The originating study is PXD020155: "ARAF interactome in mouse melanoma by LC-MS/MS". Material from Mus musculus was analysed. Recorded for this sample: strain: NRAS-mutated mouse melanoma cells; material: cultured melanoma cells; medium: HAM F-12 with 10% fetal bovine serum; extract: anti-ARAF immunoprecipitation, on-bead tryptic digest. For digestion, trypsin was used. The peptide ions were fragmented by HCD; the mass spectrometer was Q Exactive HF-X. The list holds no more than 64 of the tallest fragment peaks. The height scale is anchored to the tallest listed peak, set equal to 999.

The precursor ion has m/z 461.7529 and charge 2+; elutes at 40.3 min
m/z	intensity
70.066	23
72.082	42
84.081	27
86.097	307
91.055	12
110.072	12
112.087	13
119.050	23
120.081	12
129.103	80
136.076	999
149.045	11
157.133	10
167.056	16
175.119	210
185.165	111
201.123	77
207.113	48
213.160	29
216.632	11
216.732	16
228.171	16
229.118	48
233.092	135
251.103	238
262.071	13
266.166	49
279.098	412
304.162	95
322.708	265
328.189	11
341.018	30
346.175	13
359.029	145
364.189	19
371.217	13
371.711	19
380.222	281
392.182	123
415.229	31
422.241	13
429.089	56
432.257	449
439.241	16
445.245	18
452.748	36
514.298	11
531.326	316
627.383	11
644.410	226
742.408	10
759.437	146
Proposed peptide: YDLVKER [99%]
Modifications: none
Elemental formula: C41H67N11O13
Precursor mass error: -0.8 ppm
Cleavages seen: 6 of 6
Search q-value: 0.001
Taxon: Mus musculus
Order not shown by the fragments: none
Interpreted peaks:
136.076  Imm-Y
432.257  y(3)
279.098  b(2)
531.326  y(4)
86.097  Imm-L/I
380.222  y(6) 2+
322.708  y(5) 2+
251.103  a(2)
644.410  y(5)
175.119  y(1)
759.437  y(6)
392.182  b(3)
185.165  internal LV-CO
304.162  y(2)
201.123  internal DL-CO
266.166  y(4) 2+
229.118  internal DL
72.082  Imm-V
452.748  p-H2O 2+
415.229  y(3)-NH3
213.160  internal LV
84.081  Imm-K-NH3
371.711  y(6)-NH3 2+
364.189  a(3)
228.171  internal VK
371.217  y(6)-H2O 2+
112.087  Imm-R-NH3
514.298  y(4)-NH3
627.383  y(5)-NH3
328.189  internal DLV
742.408  y(6)-NH3